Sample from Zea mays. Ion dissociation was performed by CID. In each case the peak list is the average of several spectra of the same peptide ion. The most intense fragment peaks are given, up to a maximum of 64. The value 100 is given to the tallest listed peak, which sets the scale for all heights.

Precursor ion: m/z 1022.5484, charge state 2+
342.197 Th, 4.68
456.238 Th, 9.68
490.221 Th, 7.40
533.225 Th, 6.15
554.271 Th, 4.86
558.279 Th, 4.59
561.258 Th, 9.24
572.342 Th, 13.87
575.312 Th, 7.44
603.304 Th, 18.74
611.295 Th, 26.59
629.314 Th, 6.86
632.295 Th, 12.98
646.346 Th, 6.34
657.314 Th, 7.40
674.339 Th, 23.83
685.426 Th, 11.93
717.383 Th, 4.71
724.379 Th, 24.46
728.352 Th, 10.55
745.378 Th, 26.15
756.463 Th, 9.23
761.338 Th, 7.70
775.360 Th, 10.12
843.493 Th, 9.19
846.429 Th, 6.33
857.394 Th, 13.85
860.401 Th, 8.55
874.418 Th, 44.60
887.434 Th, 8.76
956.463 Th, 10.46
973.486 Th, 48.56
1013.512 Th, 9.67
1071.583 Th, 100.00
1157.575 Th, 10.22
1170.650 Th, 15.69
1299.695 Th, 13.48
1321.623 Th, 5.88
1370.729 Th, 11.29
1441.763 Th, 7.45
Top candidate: VEINFAAEVPMSAIGQVIR (0.99)
Calculated mass: 2043.0823 Da
Explained peaks:
b3	342.20
b4	456.24
y5	572.34
a5	575.31
b5	603.30
a6	646.35
b6-17	657.31
b6	674.34
y6	685.43
a7	717.38
b7-17	728.35
b7	745.38
y7	756.46
y8	843.49
a8	846.43
b8-17	857.39
b8	874.42
b9-17	956.46
b9	973.49
y10	1071.58
y11	1170.65
y12	1299.70
y13	1370.73
y14	1441.76